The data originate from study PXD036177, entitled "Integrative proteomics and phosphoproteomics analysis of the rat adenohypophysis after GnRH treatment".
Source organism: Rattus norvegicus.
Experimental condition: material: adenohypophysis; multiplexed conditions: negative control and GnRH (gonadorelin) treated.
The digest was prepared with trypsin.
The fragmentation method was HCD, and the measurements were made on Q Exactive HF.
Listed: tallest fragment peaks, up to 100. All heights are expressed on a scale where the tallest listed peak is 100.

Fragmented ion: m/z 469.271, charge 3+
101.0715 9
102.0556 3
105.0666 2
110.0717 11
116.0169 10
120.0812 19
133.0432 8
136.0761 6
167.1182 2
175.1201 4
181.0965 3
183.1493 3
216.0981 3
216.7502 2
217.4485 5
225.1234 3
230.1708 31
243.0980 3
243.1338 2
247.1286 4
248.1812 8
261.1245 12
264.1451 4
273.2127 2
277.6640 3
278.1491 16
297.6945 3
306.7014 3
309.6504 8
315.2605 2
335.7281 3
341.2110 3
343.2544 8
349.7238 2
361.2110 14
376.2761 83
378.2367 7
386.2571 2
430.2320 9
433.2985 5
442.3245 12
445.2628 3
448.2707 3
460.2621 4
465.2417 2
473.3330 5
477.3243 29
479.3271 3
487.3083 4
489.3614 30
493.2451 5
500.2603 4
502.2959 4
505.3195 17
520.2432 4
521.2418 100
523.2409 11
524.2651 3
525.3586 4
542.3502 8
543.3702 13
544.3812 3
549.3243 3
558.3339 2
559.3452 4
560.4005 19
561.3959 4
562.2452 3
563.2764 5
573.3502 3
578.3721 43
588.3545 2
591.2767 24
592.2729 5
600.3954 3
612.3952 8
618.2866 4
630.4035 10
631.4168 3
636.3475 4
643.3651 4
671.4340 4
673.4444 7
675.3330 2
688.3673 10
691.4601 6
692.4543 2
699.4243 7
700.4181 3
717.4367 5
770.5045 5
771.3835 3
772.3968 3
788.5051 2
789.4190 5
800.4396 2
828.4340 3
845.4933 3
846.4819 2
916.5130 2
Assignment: [TMT6plex]-MC[Carbamidomethyl]PPLTTK[TMT6plex] [almost certain]
Modified residues: a TMT 6/10/11-plex tag on the N-terminus, carbamidomethylation on C2 and a TMT 6/10/11-plex tag on K8; Elemental formula: C56[13C]8H110N12[15N]2O16S2; Calculated mass: 1404.7875 Da; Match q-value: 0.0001; Neutral mass: 1404.791 Da; Order not fixed by the main ion series: none
Annotated peaks:
| m/z | ion |
|---|---|
| 133.0432 | C(cam) immonium |
| 230.1708 | whole tag |
| 361.2110 | b1 |
| 376.2761 | y1 |
| 477.3243 | y2 |
| 493.2451 | a2 |
| 521.2418 | b2 |
| 578.3721 | y3 |
| 673.4444 | y4-H2O |
| 691.4601 | y4 |
| 770.5045 | y5-H2O |
| 788.5051 | y5 |
| 800.4396 | a5 |
| 828.4340 | b5 |